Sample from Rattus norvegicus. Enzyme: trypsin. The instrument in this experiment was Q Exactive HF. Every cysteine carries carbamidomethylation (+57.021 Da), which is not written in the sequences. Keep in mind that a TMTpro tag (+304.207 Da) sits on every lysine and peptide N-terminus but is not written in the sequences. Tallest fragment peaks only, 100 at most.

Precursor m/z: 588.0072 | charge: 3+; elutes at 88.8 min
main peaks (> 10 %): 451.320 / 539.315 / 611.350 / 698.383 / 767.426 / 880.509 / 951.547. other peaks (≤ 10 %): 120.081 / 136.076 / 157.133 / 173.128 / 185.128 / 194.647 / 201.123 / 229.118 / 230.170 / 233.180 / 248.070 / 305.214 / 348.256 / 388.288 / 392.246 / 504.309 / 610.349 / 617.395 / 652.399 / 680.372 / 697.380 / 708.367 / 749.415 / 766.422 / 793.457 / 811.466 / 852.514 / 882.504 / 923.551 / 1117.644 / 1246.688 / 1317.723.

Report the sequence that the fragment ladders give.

Taking the precursor at m/z 588.0072 with its charge of 3+, we get a neutral mass of 1761.000 Da.

For the y series, read from the C-terminus and start from water plus a proton (19.018):
y1 451.320: +432.302 = K(+304.21)
y2 611.350: +160.030 = C(+57.02)
y3 698.383: +87.033 = S
y4 811.466: +113.083 = L/I
y5 882.504: +71.038 = A
What is left from the last y ion to MH+: 879.50 = an unassigned stretch

Beginning at a proton (1.007), read the b ions from the N-terminus:
b1 392.246: +391.239 = S with the terminal +304.21
b2 539.315: +147.069 = F
b3 652.399: +113.084 = L/I
b4 767.426: +115.027 = D
b5 880.509: +113.083 = L/I
b6 951.547: +71.038 = A

SFLDLALSCK matches; calculated mass 1760.999 Da. Telling L from I takes more than these masses.

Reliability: 0.99
Peak labels: 120.08: imm. F | 157.13: int LA-CO | 173.13: int LS-CO | 185.13: int LA | 201.12: int LS | 229.12: int LD | 248.07: int SC | 305.21: cleaved tag | 392.25: b1 | 451.32: y1 | 539.32: b2 | 611.35: y2 | 652.40: b3 | 680.37: y3-H2O | 698.38: y3 | 749.42: b4-H2O | 767.43: b4 | 793.46: y4-H2O | 811.47: y4 | 852.51: a5 | 880.51: b5 | 882.50: y5 | 923.55: a6 | 951.55: b6